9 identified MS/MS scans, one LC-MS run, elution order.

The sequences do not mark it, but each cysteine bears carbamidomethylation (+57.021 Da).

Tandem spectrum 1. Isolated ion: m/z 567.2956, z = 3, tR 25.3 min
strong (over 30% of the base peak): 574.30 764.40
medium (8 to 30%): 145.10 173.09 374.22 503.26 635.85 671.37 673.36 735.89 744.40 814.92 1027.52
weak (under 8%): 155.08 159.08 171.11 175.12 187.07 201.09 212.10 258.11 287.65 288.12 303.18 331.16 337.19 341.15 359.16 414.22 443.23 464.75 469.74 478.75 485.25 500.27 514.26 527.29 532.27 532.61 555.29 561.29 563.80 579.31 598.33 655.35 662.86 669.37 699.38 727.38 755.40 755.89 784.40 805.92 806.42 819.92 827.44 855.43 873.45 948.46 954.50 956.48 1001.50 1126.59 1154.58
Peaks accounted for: a(2) = 145.10 | b(2)-H2O = 155.08 | int. TG = 159.08 | int. AV = 171.11 | b(2) = 173.09 | y(1) = 175.12 | int. GE = 187.07 | int. EA = 201.09 | b(3)-H2O = 212.10 | int. QE = 258.11 | y(5)(2+) = 287.65 | int. TGE = 288.12 | y(2) = 303.18 | a(4) = 331.16 | y(6)(2+) = 337.19 | b(4)-H2O = 341.15 | b(4) = 359.16 | y(3) = 374.22 | b(9)-H2O(2+) = 469.74 | b(9)(2+) = 478.75 | y(4)-H2O = 485.25 | y(4) = 503.26 | b(10)(2+) = 514.26 | int. LRQE = 527.29 | p-H2O(3+) = 561.29 | b(11)(2+) = 563.80 | y(5) = 574.30 | y(10)(2+) = 579.31 | y(11)(2+) = 635.85 | y(6)-H2O = 655.35 | y(12)-NH3(2+) = 662.86 | y(12)(2+) = 671.37 | y(6) = 673.36 | b(7) = 699.38 | y(7)-NH3 = 727.38 | y(13)(2+) = 735.89 | y(7) = 744.40 | y(14)-H2O(2+) = 755.40 | y(14)-NH3(2+) = 755.89 | y(14)(2+) = 764.40 | y(15)-H2O(2+) = 805.92 | y(15)-NH3(2+) = 806.42 | y(15)(2+) = 814.92 | b(8) = 827.44 | y(8)-H2O = 855.43 | y(8) = 873.45 | b(9) = 956.48 | y(9) = 1001.50 | b(10) = 1027.52 | b(11) = 1126.59
Match: ATGEALRQEAVAEAQR, secure
Elemental formula: C69H118N24O26
Intensity explained: 94%
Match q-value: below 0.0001
Taxon: Ferrimicrobium acidiphilum

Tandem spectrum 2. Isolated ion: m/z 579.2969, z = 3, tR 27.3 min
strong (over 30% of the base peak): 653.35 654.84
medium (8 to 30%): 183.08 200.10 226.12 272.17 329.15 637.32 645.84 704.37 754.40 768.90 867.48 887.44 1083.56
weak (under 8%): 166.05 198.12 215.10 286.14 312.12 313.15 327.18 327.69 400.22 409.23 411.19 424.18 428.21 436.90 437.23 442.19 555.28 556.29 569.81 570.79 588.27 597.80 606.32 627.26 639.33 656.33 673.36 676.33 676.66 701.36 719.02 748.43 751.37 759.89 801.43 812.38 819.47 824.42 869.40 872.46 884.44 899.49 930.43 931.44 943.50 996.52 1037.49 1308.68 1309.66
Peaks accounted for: b(2)-NH3 = 183.08 | b(2) = 200.10 | int. PQ = 226.12 | y(2) = 272.17 | b(3)-NH3 = 312.12 | int. PQS = 313.15 | y(5)(2+) = 327.18 | b(3) = 329.15 | a(4) = 400.22 | y(3) = 409.23 | b(4)-NH3 = 411.19 | b(4) = 428.21 | int. PQSE = 442.19 | int. PQSEL = 555.28 | y(10)-NH3(2+) = 597.80 | y(11)-H2O(2+) = 645.84 | y(5) = 653.35 | y(11)(2+) = 654.84 | y(12)(2+) = 704.37 | y(6) = 754.40 | y(13)-H2O(2+) = 759.89 | y(13)(2+) = 768.90 | y(7) = 867.48 | b(8) = 869.40 | y(8) = 996.52 | y(9) = 1083.56 | y(11) = 1308.68
Match: AQEVPQSELTPFHPR, secure
Elemental formula: C77H118N22O24
Intensity explained: 73%
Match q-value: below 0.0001
Taxon: Ferrimicrobium acidiphilum

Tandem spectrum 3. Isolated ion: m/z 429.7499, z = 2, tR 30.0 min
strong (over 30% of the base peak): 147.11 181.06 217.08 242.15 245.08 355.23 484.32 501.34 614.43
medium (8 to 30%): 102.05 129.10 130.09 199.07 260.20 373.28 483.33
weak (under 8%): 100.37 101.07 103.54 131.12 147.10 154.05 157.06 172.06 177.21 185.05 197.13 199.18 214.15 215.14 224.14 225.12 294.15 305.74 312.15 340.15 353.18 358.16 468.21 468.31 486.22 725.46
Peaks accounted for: immonium Q = 101.07 | immonium E = 102.05 | y(1)-H2O = 129.10 | y(1)-NH3 = 130.09 | y(1) = 147.11 | int. LQ-CO = 214.15 | a(2) = 217.08 | int. LQ = 242.15 | b(2) = 245.08 | y(2) = 260.20 | b(3)-H2O = 340.15 | int. LQL = 355.23 | b(3) = 358.16 | y(3) = 373.28 | b(4)-H2O = 468.21 | y(4)-H2O = 483.33 | y(4)-NH3 = 484.32 | b(4) = 486.22 | y(4) = 501.34 | y(5) = 614.43 | y(6)-H2O = 725.46
Match: DELQLIK, secure
Elemental formula: C38H67N9O13
Intensity explained: 82%
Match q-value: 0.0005
Taxon: Ferrimicrobium acidiphilum

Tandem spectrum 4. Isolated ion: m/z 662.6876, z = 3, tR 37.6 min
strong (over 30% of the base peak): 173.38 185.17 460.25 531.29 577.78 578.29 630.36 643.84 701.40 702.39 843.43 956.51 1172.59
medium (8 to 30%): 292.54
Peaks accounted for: y(4) = 460.25 | y(5) = 531.29 | b(10)-NH3(2+) = 578.29 | y(6) = 630.36 | y(7) = 701.40 | b(7) = 843.43 | b(8) = 956.51 | b(10) = 1172.59
Match: RLTDEDLLSELAVASPTR, probable
Elemental formula: C84H144N24O31
Intensity explained: 71%
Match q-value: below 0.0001
Taxon: Ferrimicrobium acidiphilum

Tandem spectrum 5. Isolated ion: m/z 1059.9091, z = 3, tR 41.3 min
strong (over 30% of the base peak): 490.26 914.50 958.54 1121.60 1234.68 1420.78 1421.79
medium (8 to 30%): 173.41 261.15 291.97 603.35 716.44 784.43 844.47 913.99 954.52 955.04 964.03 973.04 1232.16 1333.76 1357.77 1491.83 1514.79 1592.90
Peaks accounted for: y(2) = 261.15 | y(4) = 490.26 | y(5) = 603.35 | y(6) = 716.44 | b(15)-H2O(2+) = 784.43 | y(7) = 844.47 | b(18)-H2O(2+) = 913.99 | b(18)-NH3(2+) = 914.50 | y(8) = 958.54 | b(19)-NH3(2+) = 964.03 | y(9) = 1121.60 | y(10) = 1234.68 | y(11) = 1333.76 | y(12) = 1420.78 | y(12) iso1 = 1421.79 | y(13) = 1491.83
Match: IPLKLIAYNDQSSAATASVLYNQLITQNK, probable
Elemental formula: C142H233N37O45
Intensity explained: 79%
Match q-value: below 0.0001
Taxon: Ferrimicrobium acidiphilum

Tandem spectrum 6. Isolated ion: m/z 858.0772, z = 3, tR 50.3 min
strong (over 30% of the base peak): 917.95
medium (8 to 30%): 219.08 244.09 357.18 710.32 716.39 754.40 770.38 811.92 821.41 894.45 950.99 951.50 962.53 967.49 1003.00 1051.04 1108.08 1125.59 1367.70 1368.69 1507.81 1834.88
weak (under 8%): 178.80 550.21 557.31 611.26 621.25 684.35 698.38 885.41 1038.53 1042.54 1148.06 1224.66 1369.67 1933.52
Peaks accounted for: b(2) = 219.08 | b(5)-H2O = 550.21 | b(6)-H2O = 621.25 | y(6)-H2O = 698.38 | y(6) = 716.39 | y(12)(2+) = 754.40 | y(13)(2+) = 811.92 | y(15)(2+) = 917.95 | y(8) = 962.53 | y(16)(2+) = 967.49 | y(17)(2+) = 1003.00 | y(18)(2+) = 1038.53 | y(9) = 1125.59 | y(10) = 1224.66 | y(12) = 1507.81 | y(15) = 1834.88
Match: SMMFAAVPDDPWVYFVHSFAVR, secure
Elemental formula: C122H170N28O30S2
Intensity explained: 55%
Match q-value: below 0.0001
Taxon: Ferrimicrobium acidiphilum

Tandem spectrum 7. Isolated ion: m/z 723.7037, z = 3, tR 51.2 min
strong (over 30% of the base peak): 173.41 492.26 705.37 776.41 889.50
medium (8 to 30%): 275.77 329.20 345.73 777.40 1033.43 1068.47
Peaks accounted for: y(3) = 329.20 | y(4) = 492.26 | y(6) = 705.37 | y(7) = 776.41 | y(8) = 889.50 | b(9) = 1068.47
Match: NNFDLEYTALVLANVYGPR, probable
Elemental formula: C99H149N25O30
Intensity explained: 66%
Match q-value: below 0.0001
Taxon: Ferrimicrobium acidiphilum

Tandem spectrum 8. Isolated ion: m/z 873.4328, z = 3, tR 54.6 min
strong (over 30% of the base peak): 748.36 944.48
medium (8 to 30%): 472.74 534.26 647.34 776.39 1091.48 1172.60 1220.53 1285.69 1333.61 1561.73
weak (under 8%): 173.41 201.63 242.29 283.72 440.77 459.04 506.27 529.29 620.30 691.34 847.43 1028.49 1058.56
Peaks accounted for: y(9)(2+) = 472.74 | a(5) = 506.27 | y(10)(2+) = 529.29 | b(5) = 534.26 | y(5) = 620.30 | b(6) = 647.34 | y(6) = 691.34 | y(7) = 748.36 | b(7) = 776.39 | y(8) = 847.43 | y(9) = 944.48 | b(10) = 1091.48 | y(11) = 1172.60 | b(11) = 1220.53 | y(12) = 1285.69 | b(12) = 1333.61 | b(14) = 1561.73
Match: GAYELLEDAEEILDLPVGATTQDR, secure
Elemental formula: C113H180N28O43
Intensity explained: 88%
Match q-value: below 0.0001
Taxon: Ferrimicrobium acidiphilum

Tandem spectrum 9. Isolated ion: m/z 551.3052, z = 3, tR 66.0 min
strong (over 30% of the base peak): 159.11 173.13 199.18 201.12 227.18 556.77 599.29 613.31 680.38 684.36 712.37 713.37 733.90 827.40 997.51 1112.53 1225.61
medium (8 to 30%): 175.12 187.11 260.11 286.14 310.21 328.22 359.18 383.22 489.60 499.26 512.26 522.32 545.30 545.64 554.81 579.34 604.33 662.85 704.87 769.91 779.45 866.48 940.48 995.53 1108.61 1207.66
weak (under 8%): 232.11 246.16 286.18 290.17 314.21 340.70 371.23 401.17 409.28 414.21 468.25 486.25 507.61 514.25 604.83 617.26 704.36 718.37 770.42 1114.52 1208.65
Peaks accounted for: int. TV-CO = 173.13 | y(1) = 175.12 | a(2) = 199.18 | int. TV = 201.12 | b(2) = 227.18 | y(2) = 246.16 | int. LDG = 286.14 | b(3)-H2O = 310.21 | int. ITV = 314.21 | b(3) = 328.22 | y(3) = 383.22 | int. DGLD = 401.17 | b(4)-H2O = 409.28 | y(7)(2+) = 414.21 | y(9)(2+) = 499.26 | y(4) = 512.26 | p-H2O(3+) = 545.30 | p-H2O(3+) iso1 = 545.64 | y(10)(2+) = 556.77 | y(5) = 599.29 | y(11)(2+) = 613.31 | y(12)(2+) = 662.85 | y(13)-H2O(2+) = 704.36 | y(13)-H2O(2+) iso1 = 704.87 | y(6) = 712.37 | y(13)(2+) = 713.37 | y(14)(2+) = 769.91 | y(7) = 827.40 | y(8) = 940.48 | y(9) = 997.51 | y(10) = 1112.53 | y(11) = 1225.61
Match: LITVLDGLDLSEHAR, secure
Elemental formula: C72H122N20O24
Intensity explained: 66%
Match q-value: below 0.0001
Taxon: Ferrimicrobium acidiphilum

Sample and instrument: The sample is from Ferrimicrobium acidiphilum DSM 19497. Recorded for this sample: strain: DSM 19497; material: cells. The protein sample was treated with trypsin for digestion. The fragmentation method was HCD, and the measurements were made on Orbitrap Fusion.